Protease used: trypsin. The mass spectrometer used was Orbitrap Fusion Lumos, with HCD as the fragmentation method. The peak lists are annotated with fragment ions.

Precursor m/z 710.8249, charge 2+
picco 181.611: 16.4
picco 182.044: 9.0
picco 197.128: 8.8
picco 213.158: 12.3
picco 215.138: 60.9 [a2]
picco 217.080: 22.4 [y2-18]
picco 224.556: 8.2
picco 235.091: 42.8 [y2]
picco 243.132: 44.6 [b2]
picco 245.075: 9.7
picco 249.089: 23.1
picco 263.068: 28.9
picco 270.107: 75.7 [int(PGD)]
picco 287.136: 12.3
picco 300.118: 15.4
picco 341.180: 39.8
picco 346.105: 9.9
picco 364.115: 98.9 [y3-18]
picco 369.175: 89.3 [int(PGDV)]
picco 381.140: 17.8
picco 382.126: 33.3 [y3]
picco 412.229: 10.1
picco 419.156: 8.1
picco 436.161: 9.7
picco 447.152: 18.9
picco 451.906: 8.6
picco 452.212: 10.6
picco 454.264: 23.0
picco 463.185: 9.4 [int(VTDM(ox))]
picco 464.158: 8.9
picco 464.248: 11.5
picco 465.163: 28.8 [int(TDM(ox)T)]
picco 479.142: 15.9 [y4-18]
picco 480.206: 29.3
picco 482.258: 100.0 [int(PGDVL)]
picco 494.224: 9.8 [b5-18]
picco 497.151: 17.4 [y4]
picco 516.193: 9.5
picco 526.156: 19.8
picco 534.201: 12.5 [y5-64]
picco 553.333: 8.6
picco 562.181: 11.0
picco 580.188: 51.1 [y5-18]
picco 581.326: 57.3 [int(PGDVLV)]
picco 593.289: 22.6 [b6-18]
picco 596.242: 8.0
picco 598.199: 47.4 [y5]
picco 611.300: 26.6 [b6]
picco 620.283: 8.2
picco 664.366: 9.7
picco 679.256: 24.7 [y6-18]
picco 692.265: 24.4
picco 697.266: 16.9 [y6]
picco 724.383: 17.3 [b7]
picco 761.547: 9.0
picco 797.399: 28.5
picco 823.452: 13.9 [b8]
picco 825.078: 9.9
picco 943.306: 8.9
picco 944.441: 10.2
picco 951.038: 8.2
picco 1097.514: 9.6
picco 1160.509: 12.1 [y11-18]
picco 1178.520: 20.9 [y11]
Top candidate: IEPGDVLVTDM(ox)TD (confidence 99%)
Mods: oxidation on M11
Monoisotopic mass: 1419.6439 Da
Matched intensity: 65%
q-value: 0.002
Measured neutral mass: 1419.635 Da
Termini: one end was not made by the enzyme